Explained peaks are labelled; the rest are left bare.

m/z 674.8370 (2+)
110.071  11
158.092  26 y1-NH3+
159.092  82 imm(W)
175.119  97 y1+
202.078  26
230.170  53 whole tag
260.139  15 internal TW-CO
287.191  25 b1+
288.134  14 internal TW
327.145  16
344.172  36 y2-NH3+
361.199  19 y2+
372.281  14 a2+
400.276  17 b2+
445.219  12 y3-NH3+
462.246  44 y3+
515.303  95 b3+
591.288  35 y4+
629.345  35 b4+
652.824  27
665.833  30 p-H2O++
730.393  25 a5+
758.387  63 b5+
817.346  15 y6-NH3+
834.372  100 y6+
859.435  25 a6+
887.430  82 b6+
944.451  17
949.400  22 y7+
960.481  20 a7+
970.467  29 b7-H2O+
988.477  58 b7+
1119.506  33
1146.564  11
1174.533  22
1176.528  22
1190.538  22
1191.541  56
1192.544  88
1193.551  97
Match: [+229.1629]-GLDNEETWR
Assignment confidence: near certain, 99%
Mods: a TMT 6/10/11-plex tag on the N-terminus
Explained intensity: 71%
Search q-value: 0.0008
Observed mass: 1347.659 Da
Residues the ladder does not order: none

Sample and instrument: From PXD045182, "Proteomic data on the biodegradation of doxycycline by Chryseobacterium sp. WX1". The sample was taken from Chryseobacterium sp. P567. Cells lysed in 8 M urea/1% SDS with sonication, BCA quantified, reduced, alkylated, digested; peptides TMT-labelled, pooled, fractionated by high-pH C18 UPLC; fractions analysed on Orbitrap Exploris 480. Sample conditions: strain: WX1; material: cells; time: 24 h; medium: doxycycline degradation medium. The protease here was trypsin. Mass spectrometer Orbitrap Exploris 480, fragmentation HCD.